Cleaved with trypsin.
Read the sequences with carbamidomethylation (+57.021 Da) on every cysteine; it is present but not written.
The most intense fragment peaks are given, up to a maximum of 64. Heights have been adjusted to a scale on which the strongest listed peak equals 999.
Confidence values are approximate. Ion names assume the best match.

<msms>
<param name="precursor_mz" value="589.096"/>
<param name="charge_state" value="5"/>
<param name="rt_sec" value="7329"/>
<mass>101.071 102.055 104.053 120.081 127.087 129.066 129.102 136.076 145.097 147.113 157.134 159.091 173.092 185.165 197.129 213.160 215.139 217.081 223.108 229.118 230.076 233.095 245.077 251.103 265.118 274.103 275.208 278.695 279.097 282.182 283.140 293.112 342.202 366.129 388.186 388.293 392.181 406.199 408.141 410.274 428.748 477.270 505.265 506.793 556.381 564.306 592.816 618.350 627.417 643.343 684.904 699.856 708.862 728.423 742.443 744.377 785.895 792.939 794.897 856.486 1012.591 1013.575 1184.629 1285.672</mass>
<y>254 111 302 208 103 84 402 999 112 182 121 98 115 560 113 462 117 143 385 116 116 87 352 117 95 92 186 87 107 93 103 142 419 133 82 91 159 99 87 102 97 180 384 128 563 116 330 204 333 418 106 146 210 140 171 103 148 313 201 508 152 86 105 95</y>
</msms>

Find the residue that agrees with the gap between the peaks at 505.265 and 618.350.
For a gap of 113.085, the match is leucine or isoleucine (L/I), with residue mass 113.084.

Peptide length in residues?
27 amino acid residues.

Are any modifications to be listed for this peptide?
No, there is none to report.

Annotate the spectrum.
147.113 is y_1, 275.208 is y_2, 388.293 is y_3, 556.381 is y_5, 278.695 is y_5++, 627.417 is y_6, 742.443 is y_7, 856.486 is y_8, 428.748 is y_8++, 506.793 is y_10++, 564.306 is y_11++, 1184.629 is y_12, 592.816 is y_12++, 1285.672 is y_13, 643.343 is y_13++, 708.862 is y_14++, 744.377 is y_15++, 794.897 is y_16++, 213.160 is b_2, 342.202 is b_3, 505.265 is b_4, 618.350 is b_5, 129.102 is y_1-H2O, 699.856 is y_14-H2O++, 785.895 is y_16-H2O++, 185.165 is a_2, 477.270 is a_4, 145.097 is int(TA-CO), 173.092 is int(TA), 197.129 is int(IT-H2O), 215.139 is int(IT), 217.081 is int(DE-CO), 223.108 is int(SY-CO), 229.118 is int(VE), 230.076 is int(ND), 233.095 is int(MT), 245.077 is int(DE), 251.103 is int(SY), 265.118 is int(EY-CO), 274.103 is int(TGD), 279.097 is int(YD), 282.182 is int(PAL), 293.112 is int(EY), 366.129 is int(SYD), 388.186 is int(EYL-H2O), 392.181 is int(VEY), 406.199 is int(EYL), 408.141 is int(YDE), 410.274 is int(PALK), 101.071 is immonium Q, 102.055 is immonium E, 104.053 is immonium M, 136.076 is immonium Y

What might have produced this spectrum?
IVEYLQSYDEITAMTGDGVNDAPALKK, probability 0.99